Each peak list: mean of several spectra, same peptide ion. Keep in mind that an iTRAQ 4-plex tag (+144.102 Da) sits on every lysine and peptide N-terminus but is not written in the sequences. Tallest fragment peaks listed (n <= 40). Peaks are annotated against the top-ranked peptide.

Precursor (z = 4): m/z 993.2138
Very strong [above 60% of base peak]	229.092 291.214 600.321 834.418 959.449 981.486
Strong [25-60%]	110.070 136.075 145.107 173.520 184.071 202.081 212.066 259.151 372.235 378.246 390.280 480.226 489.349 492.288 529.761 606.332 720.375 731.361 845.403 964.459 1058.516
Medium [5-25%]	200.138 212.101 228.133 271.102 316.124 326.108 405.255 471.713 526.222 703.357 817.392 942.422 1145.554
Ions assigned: 291.214 [y1], 378.246 [y2], 492.288 [y3], 606.332 [y4], 720.375 [y5], 834.418 [y6], 981.486 [y7], 259.151 [b1], 372.235 [b2], 600.321 [b4], 731.361 [b5], 845.403 [b6], 959.449 [b7], 1058.516 [b8], 1145.554 [b9], 817.392 [y6-NH3], 964.459 [y7-NH3], 942.422 [b7-NH3], 703.357 [a5], 184.071 [internal-NS-H2O], 200.138 [internal-IN-CO], 202.081 [internal-NS], 228.133 [internal-IN], 229.092 [internal-NN], 316.124 [internal-NNS], 145.107 [tag ion]
Match: NINNMNNVSGNNNSNSINSNNINSNSVFNNNNSK [0.90]
Calculated mass: 3968.8259 Da | Share of listed intensity explained: 75% | Bonds covered: 15 of 33 | Stretches of unproven order: G10-V27

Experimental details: Organism: Plasmodium falciparum. Fragmentation type: HCD.